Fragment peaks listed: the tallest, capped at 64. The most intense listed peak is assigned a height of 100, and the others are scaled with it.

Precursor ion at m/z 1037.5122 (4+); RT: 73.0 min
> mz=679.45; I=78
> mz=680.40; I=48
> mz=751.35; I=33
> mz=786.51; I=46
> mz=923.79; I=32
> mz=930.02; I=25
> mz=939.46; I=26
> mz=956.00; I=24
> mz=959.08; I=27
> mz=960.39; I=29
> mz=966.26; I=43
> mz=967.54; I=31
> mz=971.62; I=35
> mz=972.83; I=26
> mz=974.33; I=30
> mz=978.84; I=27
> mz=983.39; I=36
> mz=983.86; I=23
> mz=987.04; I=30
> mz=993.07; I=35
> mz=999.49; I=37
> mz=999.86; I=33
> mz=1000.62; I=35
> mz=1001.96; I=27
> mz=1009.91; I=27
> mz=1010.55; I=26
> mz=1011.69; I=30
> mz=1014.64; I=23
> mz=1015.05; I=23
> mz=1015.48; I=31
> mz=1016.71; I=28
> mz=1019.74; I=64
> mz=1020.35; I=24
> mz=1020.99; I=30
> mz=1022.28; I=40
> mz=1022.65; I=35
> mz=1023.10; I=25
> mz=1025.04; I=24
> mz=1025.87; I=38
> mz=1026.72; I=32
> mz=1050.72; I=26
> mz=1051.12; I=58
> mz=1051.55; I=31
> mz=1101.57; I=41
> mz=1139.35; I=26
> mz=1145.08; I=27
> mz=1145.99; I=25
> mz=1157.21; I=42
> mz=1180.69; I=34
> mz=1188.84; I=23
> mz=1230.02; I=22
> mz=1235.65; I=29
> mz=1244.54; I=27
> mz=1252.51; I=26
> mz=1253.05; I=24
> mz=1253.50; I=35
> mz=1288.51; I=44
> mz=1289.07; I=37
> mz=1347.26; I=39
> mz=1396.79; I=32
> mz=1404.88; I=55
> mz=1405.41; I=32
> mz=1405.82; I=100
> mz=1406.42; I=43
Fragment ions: no ion series assigned
Ranking: no peptide assigned
Observed mass: 4146.020 Da

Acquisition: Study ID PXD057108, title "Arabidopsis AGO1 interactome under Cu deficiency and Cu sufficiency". Sample species: Arabidopsis thaliana. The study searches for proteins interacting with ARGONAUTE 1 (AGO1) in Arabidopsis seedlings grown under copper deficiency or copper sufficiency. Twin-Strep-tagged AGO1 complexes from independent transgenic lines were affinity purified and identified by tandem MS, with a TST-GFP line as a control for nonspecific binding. Recorded for this sample: strain: Col-0; material: seedlings; time: 12 days growth; extract: Strep-Tactin affinity purification of TST-AGO1 complexes. Proteolysis: trypsin. Fragment spectra were generated by CID and measured on Orbitrap Fusion. Low-resolution MS/MS; allow 0.5 m/z on fragment masses.